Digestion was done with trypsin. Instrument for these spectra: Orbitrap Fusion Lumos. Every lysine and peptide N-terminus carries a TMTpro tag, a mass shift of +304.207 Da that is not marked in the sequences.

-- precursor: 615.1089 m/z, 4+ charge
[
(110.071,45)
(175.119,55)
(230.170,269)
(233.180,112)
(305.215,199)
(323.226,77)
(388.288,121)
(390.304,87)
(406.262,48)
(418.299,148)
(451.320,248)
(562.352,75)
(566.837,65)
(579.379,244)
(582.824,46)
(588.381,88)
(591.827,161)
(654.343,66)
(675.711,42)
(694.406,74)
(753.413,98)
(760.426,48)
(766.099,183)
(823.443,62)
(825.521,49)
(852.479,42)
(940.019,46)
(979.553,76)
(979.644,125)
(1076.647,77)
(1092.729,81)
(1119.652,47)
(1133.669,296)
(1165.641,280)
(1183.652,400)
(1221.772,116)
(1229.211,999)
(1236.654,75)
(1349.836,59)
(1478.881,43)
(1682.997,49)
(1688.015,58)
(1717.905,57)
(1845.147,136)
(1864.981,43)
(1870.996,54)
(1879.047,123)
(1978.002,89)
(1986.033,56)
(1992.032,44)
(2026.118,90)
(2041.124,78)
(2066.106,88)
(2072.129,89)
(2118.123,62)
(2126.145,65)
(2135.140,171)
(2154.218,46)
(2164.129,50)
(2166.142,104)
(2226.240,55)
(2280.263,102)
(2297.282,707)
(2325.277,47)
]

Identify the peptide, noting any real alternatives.
IKELEQEREDQK, confident, 99%

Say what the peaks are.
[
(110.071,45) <unassigned>
(175.119,55) <unassigned>
(230.170,269) <unassigned>
(233.180,112) <unassigned>
(305.215,199) <intact tag>
(323.226,77) <unassigned>
(388.288,121) <unassigned>
(390.304,87) <a1>
(406.262,48) <unassigned>
(418.299,148) <b1>
(451.320,248) <y1>
(562.352,75) <y2-NH3>
(566.837,65) <unassigned>
(579.379,244) <y2>
(582.824,46) <unassigned>
(588.381,88) <unassigned>
(591.827,161) <unassigned>
(654.343,66) <unassigned>
(675.711,42) <unassigned>
(694.406,74) <y3>
(753.413,98) <unassigned>
(760.426,48) <unassigned>
(766.099,183) <unassigned>
(823.443,62) <y4>
(825.521,49) <unassigned>
(852.479,42) <unassigned>
(940.019,46) <b10^2+>
(979.553,76) <y5>
(979.644,125) <b3>
(1076.647,77) <unassigned>
(1092.729,81) <b4>
(1119.652,47) <unassigned>
(1133.669,296) <unassigned>
(1165.641,280) <unassigned>
(1183.652,400) <unassigned>
(1221.772,116) <b5>
(1229.211,999) <precursor^2+>
(1236.654,75) <y7>
(1349.836,59) <b6>
(1478.881,43) <b7>
(1682.997,49) <unassigned>
(1688.015,58) <unassigned>
(1717.905,57) <unassigned>
(1845.147,136) <unassigned>
(1864.981,43) <unassigned>
(1870.996,54) <unassigned>
(1879.047,123) <b10>
(1978.002,89) <unassigned>
(1986.033,56) <unassigned>
(1992.032,44) <unassigned>
(2026.118,90) <unassigned>
(2041.124,78) <unassigned>
(2066.106,88) <unassigned>
(2072.129,89) <unassigned>
(2118.123,62) <unassigned>
(2126.145,65) <unassigned>
(2135.140,171) <unassigned>
(2154.218,46) <unassigned>
(2164.129,50) <unassigned>
(2166.142,104) <unassigned>
(2226.240,55) <unassigned>
(2280.263,102) <unassigned>
(2297.282,707) <unassigned>
(2325.277,47) <unassigned>
]

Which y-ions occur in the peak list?
y1, y2, y3, y4, y5 and y7.

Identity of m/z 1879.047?
The peak at m/z 1879.047 is assigned to b10, which represents the first 10 residues (IKELEQERED), charge 1+.